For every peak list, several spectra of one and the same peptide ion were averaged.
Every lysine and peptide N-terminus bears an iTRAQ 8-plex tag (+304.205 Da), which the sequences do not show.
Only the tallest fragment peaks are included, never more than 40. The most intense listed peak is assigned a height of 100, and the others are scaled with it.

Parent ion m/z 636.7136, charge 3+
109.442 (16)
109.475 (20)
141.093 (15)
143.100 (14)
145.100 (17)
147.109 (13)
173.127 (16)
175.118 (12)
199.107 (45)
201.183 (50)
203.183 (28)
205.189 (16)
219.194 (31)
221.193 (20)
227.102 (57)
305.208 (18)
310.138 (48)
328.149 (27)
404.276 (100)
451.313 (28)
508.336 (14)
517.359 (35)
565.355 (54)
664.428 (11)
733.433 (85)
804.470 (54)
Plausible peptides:
* VITDAIPETVGGK [0.99]
PTMs: only the fixed ones
Intensity explained: 68%
Bonds covered: 8 of 12
Order not fixed by the main ion series: T3-D4, I6-T9
Fragment annotation: b1 at 404.276 | b4 at 733.433 | int PE at 227.102 | b5 at 804.470 | y3 at 565.355 | int PET-H2O at 310.138 | int PE-CO at 199.107 | b2 at 517.359 | y1 at 451.313 | int PET at 328.149 | tag ion at 305.208 | y2 at 508.336 | y4 at 664.428

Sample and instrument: The analysed material came from Arabidopsis thaliana. Fragment ions were generated by HCD.